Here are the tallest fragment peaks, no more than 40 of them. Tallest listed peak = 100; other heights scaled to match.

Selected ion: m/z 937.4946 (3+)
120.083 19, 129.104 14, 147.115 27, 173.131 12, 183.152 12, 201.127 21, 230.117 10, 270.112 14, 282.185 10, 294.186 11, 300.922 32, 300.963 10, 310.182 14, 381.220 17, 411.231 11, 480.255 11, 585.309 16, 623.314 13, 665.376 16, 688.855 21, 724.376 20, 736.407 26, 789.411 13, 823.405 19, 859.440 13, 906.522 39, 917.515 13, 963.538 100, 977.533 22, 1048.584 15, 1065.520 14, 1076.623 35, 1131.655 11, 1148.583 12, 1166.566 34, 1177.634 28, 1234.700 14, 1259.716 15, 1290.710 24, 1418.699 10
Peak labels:
- 147.115: y1
- 310.182: y2
- 381.220: y3
- 665.376: y6
- 736.407: y7
- 906.522: y9
- 963.538: y10
- 1076.623: y11
- 1234.700: y13
- 1065.520: b9
- 1166.566: b10
- 688.855: b12 2+
- 724.376: b13 2+
- 129.104: y1-H2O
- 623.314: b11-H2O 2+
- 823.405: b15-H2O 2+
- 282.185: int PLA
- 411.231: int PLAE
- 120.083: F immonium
Top hit: EFGVDRVFDTPLAESAIGGLANGLAYK, high
Monoisotopic mass: 2809.4287 Da
Backbone bonds with an ion: 13 of 26
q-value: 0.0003
Organism: Brochothrix thermosphacta
Measured neutral mass: 2809.462 Da
Apparently also in the isolation window: VATQNAIEAGLGDIIDFK (2+), giving y2 294.186, b6 585.309, y10 1048.584, y11 1177.634, y12 1290.710

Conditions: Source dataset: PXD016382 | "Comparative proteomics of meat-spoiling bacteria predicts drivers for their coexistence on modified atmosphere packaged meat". Conditions of this sample: material: bacterial cells; medium: meat simulation medium; time: exponential growth phase. The peptides come from proteins digested with trypsin. Spectra were recorded on Q Exactive HF-X using HCD fragmentation.